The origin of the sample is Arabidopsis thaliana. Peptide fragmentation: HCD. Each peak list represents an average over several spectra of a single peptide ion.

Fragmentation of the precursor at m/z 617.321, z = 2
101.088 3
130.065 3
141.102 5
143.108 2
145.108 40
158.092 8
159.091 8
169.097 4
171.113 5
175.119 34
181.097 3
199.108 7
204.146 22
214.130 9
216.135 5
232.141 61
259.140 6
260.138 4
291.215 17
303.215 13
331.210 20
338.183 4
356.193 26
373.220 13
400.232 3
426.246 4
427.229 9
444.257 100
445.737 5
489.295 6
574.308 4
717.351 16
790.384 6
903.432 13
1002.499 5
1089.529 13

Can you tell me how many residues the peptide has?
It has 10 residues.

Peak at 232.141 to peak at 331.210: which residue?
The gap amounts to 99.069; the matching residue is valine (V) at residue mass 99.068.

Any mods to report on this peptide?
Yes. On the peptide: an iTRAQ 4-plex tag on the N-terminus.

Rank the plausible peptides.
(+144.10)-SVWGTDAPTR (very strong)

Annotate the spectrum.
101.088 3 n/a
130.065 3 n/a
141.102 5 internal-AP-CO
143.108 2 n/a
145.108 40 intact tag
158.092 8 y1-NH3
159.091 8 Imm-W
169.097 4 internal-AP
171.113 5 internal-PT-CO
175.119 34 y1
181.097 3 internal-PT-H2O
199.108 7 internal-PT
204.146 22 a1
214.130 9 n/a
216.135 5 n/a
232.141 61 b1
259.140 6 y2-NH3
260.138 4 n/a
291.215 17 n/a
303.215 13 a2
331.210 20 b2
338.183 4 n/a
356.193 26 y3-NH3
373.220 13 y3
400.232 3 n/a
426.246 4 y4-H2O
427.229 9 y4-NH3
444.257 100 y4
445.737 5 n/a
489.295 6 a3
574.308 4 b4
717.351 16 y7
790.384 6 b6
903.432 13 y8
1002.499 5 y9
1089.529 13 n/a

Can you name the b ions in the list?
b1, b2, b4 and b6.

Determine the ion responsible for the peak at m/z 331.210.
m/z 331.210 is due to b2, that is, the first 2 residues (SV), charge 1+.

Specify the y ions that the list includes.
y1, y3, y4, y7, y8 and y9.